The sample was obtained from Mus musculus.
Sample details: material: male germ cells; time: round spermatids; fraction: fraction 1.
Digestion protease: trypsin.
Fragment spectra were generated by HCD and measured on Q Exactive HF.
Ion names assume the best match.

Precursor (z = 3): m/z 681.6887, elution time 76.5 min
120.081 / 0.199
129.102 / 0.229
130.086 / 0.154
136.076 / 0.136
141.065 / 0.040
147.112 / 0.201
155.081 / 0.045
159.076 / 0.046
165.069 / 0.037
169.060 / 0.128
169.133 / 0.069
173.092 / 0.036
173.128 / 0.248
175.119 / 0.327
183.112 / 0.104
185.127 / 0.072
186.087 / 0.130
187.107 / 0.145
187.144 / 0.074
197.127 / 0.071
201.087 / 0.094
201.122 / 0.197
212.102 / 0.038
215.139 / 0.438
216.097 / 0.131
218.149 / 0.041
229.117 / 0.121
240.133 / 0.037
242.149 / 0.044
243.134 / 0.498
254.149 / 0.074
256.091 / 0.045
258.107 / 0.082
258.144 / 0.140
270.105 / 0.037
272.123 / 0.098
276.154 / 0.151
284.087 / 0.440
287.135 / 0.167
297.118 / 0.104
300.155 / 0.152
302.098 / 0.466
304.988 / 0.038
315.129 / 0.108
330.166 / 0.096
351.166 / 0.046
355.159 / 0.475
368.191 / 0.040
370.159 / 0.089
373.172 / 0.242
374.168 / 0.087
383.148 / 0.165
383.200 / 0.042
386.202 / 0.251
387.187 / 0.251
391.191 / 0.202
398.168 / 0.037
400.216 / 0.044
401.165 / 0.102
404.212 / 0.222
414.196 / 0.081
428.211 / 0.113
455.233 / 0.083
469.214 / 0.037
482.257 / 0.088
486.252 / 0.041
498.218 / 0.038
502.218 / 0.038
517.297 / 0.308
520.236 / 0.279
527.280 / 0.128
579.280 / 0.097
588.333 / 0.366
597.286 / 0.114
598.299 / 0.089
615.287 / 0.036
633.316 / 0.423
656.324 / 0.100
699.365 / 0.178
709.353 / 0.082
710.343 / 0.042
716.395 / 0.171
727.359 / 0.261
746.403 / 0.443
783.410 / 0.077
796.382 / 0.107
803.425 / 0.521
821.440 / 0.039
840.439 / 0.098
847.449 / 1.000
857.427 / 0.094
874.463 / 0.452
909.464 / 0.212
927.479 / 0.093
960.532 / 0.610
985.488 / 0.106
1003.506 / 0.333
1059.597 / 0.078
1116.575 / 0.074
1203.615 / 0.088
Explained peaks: 147.11 (y1 +K), 276.15 (y2 +E), 404.21 (y3 +Q), 517.30 (y4 +L), 588.33 (y5 +A), 716.40 (y6 +Q), 803.43 (y7 +S), 874.46 (y8 +A), 1003.51 (y9 +E), 1116.58 (y10 +L), 1203.62 (y11 +S), 243.13 (b2 +LE), 300.16 (b3 +G), 428.21 (b4 +Q), 527.28 (b5 +V), 656.32 (b6 +E), 727.36 (b7 +A), 840.44 (b8 +L), 927.48 (b9 +S), 129.10 (y1-H2O), 130.09 (y1-NH3), 258.14 (y2-H2O), 386.20 (y3-H2O), 387.19 (y3-NH3), 699.37 (y6-NH3), 857.43 (y8-NH3), 985.49 (y9-H2O), 709.35 (b7-H2O), 710.34 (b7-NH3), 909.46 (b9-H2O), 215.14 (a2), 400.22 (a4), 287.14 (int ASQ), 297.12 (int EGQ-H2O), 315.13 (int EGQ), 330.17 (int SLE), 414.20 (int EGQV)
Putative IDs:
  LEGQVEALSLEASQALQEK	99%
Chemical formula: C87H147N23O33; Explained intensity: 44%; Bonds covered: 17 of 18; Protein: Golgin subfamily A member 3 (Golga3, P55937); Position in protein: 413-431; Precursor neutral mass: 2042.044 Da; Order taken from the database: L1-E2
Likely interfering peptide: EGDVLTLLESER, charge 2, m/z 680.85; its peaks: 175.12 (y1), 302.10 (b3), 391.19 (y3), 401.17 (b4), 520.24 (y4), 633.32 (y5), 746.40 (y6), 847.45 (y7), 960.53 (y8), 1059.60 (y9)